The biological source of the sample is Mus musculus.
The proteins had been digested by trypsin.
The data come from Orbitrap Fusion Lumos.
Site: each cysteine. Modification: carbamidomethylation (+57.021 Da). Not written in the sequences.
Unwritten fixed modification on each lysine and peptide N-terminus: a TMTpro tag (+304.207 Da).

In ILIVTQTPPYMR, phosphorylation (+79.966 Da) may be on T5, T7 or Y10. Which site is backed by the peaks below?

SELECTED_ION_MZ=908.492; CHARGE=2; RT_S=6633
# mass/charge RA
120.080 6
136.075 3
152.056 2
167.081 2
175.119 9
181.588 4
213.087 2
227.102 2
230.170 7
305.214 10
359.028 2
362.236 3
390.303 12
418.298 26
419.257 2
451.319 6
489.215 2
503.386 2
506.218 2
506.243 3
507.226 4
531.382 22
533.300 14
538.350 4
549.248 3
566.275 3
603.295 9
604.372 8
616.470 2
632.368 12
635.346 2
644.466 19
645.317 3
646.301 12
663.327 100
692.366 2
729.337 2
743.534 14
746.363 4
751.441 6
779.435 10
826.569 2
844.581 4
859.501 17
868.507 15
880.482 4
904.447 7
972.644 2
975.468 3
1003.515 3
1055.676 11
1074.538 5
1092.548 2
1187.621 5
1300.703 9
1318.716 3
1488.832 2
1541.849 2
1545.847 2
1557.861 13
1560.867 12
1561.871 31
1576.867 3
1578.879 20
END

Modified at T7: ILIVTQT(+79.97)PPYMR. On the basis of b5 at 844.581 and b6 at 972.644, the site that fits is T7, not T5. What is seen for y4 at 566.275 and y5 at 663.327 fits T7 and does not fit Y10.

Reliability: 99%
Fragment matches:
| m/z | ion |
|---|---|
| 175.119 | y1 |
| 566.275 | y4 |
| 663.327 | y5 |
| 418.298 | b1 |
| 531.382 | b2 |
| 644.466 | b3 |
| 743.534 | b4 |
| 844.581 | b5 |
| 972.644 | b6 |
| 549.248 | y4-NH3 |
| 646.301 | y5-NH3 |
| 746.363 | y6-H3PO4 |
| 975.468 | y8-H3PO4 |
| 1074.538 | y9-H3PO4 |
| 1187.621 | y10-H3PO4 |
| 1300.703 | y11-H3PO4 |
| 826.569 | b5-H2O |
| 1055.676 | b7-H3PO4 |
| 390.303 | a1 |
| 503.386 | a2 |
| 616.470 | a3 |
| 859.501 | parent-H3PO4++ |
| 489.215 | int PPYM |
| 136.075 | imm. Y |
| 305.214 | intact tag |